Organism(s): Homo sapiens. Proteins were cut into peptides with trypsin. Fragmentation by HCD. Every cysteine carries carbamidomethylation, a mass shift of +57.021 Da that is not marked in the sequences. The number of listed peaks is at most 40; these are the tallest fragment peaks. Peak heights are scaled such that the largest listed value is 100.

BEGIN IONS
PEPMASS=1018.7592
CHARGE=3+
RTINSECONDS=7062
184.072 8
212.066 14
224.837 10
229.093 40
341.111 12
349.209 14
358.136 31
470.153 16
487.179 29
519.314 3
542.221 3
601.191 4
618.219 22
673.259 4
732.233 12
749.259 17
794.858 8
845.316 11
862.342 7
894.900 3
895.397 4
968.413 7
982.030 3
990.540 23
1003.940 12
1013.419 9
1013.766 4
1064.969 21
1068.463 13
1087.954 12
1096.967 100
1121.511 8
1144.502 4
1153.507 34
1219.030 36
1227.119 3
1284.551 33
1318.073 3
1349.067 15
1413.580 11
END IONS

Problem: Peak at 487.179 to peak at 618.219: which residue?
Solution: The distance between the peaks is 131.040, which fits the residue mass of methionine (M), 131.040.

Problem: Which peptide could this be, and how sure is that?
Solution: NNEEMMIGEAM(+15.99)AETGHDGETENEGITTK
ID confidence: 99%

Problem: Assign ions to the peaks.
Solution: 349.209 [y3 +TTK]; 519.314 [y5 +GI]; 794.858 [y15(2+)]; 894.900 [y17(2+) +AE]; 968.413 [y18(2+) +M(+15.99)]; 1003.940 [y19(2+) +A]; 1068.463 [y20(2+) +E]; 1096.967 [y21(2+) +G]; 1153.507 [y22(2+) +I]; 1219.030 [y23(2+) +M]; 1284.551 [y24(2+) +M]; 1349.067 [y25(2+) +E]; 1413.580 [y26(2+) +E]; 229.093 [b2 +NN]; 358.136 [b3 +E]; 487.179 [b4 +E]; 618.219 [b5 +M]; 749.259 [b6 +M]; 862.342 [b7 +I]; 1064.969 [y21-CH4SO(2+)]; 1087.954 [y21-H2O(2+)]; 1121.511 [y22-CH4SO(2+)]; 1144.502 [y22-H2O(2+)]; 212.066 [b2-NH3]; 341.111 [b3-NH3]; 470.153 [b4-NH3]; 601.191 [b5-NH3]; 732.233 [b6-NH3]; 845.316 [b7-NH3]; 895.397 [y17(2+) isotope]